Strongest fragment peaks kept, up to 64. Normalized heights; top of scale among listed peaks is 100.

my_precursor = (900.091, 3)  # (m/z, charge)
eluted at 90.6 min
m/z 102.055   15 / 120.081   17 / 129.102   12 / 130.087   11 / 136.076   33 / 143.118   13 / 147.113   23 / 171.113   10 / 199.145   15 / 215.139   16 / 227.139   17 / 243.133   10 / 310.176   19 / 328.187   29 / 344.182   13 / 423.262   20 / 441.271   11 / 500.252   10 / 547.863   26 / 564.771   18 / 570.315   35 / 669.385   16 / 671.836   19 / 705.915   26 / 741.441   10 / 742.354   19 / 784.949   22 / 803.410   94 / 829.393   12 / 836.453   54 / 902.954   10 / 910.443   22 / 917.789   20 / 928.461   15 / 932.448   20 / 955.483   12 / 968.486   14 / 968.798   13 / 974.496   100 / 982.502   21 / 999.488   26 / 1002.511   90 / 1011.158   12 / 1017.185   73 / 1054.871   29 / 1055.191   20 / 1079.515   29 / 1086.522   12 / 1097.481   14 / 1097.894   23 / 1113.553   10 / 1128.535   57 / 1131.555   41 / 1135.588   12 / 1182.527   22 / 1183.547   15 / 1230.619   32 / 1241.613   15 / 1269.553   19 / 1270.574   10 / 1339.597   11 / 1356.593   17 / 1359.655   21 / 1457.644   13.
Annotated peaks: 102.055 immonium E, 120.081 immonium F, 129.102 y1-H2O, 130.087 y1-NH3, 136.076 immonium Y, 147.113 y1, 344.182 EIT internal, 500.252 b9²⁺, 564.771 b10²⁺, 671.836 b12²⁺, 742.354 b6, 803.410 y7, 829.393 b7, 910.443 b8-H2O, 928.461 b8, 932.448 y8, 999.488 b9, 1079.515 y9, 1097.481 b20²⁺, 1128.535 b10, 1182.527 y10, 1241.613 b11, 1269.553 y11, 1356.593 y12, 1457.644 y13
Possible sequences:
#1 AYHEQLSVAEITSSCFEPNSQMVK, 0.99
Calculated monoisotopic mass: 2697.2415 Da | Bonds covered: 14 of 23 | Source protein: Tubulin alpha-8 chain (Tuba8, Q9JJZ2) | Location: 281-304 | Residues the ladder does not order: A1-L6, P18-S20, Q21-V23

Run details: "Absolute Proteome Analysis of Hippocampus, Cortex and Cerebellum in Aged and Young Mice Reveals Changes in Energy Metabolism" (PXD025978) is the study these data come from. The material is from Mus musculus. Enzyme: trypsin. The mass spectrometer used was Q Exactive HF, with HCD as the fragmentation method.